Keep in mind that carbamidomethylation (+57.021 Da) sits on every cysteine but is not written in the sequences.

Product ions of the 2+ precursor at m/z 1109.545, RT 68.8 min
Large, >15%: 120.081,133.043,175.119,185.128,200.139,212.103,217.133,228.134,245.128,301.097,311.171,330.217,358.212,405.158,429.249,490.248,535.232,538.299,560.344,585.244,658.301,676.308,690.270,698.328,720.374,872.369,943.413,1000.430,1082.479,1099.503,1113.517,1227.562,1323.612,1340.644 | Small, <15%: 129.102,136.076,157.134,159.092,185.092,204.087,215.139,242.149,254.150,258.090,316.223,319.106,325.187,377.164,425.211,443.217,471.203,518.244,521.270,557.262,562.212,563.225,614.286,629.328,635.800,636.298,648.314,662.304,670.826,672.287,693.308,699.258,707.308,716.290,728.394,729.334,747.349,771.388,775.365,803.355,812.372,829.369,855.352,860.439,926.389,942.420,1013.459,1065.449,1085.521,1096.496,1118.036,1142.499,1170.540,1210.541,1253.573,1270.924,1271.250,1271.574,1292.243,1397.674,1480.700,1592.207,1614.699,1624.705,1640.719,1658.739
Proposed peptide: NLPNVCNMK[+27.9949]QIGTCPFIAI, 0.90
Modifications: formylation on K9
Monoisotopic mass: 2217.0745 Da
Intensity explained: 49%
Cleavages seen: 13 of 18
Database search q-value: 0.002
Precursor neutral mass: 2217.075 Da
Order not shown by the fragments: N1-L2, N4-V5, P15-F16, I17-I19
Peak annotations: 120.081 (imm(F)), 133.043 (imm(C(cam))), 185.128 (y2-18), 200.139 (a2), 228.134 (b2), 301.097 (int(GTC-18)), 311.171 (int(PNV)), 316.223 (y3), 319.106 (int(GTC)), 325.187 (b3), 358.212 (int(PFI)), 405.158 (int(CPF)), 429.249 (int(PFIA)), 471.203 (int(PNVC)), 518.244 (int(CPFI)), 521.270 (b5-17), 538.299 (b5), 560.344 (y5), 562.212 (int(CNMK[+27.9949])), 585.244 (int(PNVCN)), 614.286 (b10(2+)), 670.826 (b11(2+)), 698.328 (b6), 720.374 (y6), 812.372 (b7), 860.439 (y8-18), 926.389 (b8-17), 943.413 (b8), 1082.479 (b9-17), 1099.503 (b9), 1210.541 (b10-17), 1227.562 (b10), 1323.612 (b11-17), 1340.644 (b11), 1397.674 (b12), 1480.700 (b13-18), 1658.739 (b14)

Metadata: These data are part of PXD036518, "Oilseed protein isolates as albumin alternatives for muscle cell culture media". Protein cleavage by trypsin. Spectra were acquired by HCD fragmentation; the instrument was Orbitrap Exploris 480.